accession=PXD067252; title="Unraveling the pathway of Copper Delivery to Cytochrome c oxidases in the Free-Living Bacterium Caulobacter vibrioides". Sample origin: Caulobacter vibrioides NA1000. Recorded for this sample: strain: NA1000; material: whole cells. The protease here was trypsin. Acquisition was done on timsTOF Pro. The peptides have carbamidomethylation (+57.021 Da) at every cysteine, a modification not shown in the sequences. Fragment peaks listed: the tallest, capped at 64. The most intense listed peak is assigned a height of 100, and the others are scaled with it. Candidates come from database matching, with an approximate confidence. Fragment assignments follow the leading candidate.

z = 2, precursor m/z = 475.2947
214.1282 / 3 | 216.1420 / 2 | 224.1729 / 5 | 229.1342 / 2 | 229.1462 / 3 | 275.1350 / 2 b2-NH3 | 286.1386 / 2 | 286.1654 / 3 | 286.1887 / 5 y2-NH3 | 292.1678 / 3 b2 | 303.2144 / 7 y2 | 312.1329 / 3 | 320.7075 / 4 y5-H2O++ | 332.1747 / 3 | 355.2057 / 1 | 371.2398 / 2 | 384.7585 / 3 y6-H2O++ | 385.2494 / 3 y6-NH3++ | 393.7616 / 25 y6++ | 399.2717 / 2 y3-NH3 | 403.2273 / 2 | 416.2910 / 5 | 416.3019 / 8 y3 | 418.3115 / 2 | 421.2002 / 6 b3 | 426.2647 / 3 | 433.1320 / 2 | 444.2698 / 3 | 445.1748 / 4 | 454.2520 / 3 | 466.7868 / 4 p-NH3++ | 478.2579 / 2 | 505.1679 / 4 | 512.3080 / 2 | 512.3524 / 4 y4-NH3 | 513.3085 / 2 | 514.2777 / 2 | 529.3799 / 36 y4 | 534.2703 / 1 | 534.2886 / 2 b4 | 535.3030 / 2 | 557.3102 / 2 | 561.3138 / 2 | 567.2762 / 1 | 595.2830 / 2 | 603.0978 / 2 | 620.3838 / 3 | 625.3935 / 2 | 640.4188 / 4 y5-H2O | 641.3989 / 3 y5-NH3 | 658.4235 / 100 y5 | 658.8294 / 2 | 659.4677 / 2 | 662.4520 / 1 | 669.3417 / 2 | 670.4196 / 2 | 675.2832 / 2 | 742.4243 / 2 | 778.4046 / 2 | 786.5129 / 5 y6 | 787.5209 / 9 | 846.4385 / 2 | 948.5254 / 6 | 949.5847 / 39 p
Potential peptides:
#1 YKELLKR - firm, 99%
Share of listed intensity explained: 69% | Bonds covered: 5 of 6 | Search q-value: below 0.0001 | Protein match: DnaJ domain protein (CCNA_03105, A0A0H3CDY5) | Protein positions: 178-184 | Species: Caulobacter vibrioides | Order taken from the database: K6-R7